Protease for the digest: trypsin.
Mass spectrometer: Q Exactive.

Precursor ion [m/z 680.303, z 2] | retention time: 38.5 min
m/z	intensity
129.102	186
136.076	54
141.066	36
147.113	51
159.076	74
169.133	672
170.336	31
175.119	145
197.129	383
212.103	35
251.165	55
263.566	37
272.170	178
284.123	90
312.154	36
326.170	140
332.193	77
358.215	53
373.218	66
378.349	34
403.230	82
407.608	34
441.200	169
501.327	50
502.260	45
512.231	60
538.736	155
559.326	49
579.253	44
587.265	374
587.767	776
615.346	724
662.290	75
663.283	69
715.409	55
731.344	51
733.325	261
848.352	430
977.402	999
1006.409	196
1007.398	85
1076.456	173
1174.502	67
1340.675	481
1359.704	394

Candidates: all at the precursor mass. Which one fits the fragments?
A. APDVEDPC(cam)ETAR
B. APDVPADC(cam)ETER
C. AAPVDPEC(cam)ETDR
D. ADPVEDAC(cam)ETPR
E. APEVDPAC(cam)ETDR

The peptide is ADPVEDAC(cam)ETPR (D).

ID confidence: probable
Marked peaks: 175.12 [y1 +R] | 272.17 [y2 +P] | 373.22 [y3 +T] | 502.26 [y4 +E] | 662.29 [y5 +C(cam)] | 733.33 [y6 +A] | 848.35 [y7 +D] | 977.40 [y8 +E] | 1076.46 [y9 +V] | 538.74 [y9^2] | 587.27 [y10^2 +P] | 284.12 [b3 +ADP] | 512.23 [b5 +VE] | 159.08 [a2] | 312.15 [int DPV] | 326.17 [int PVE]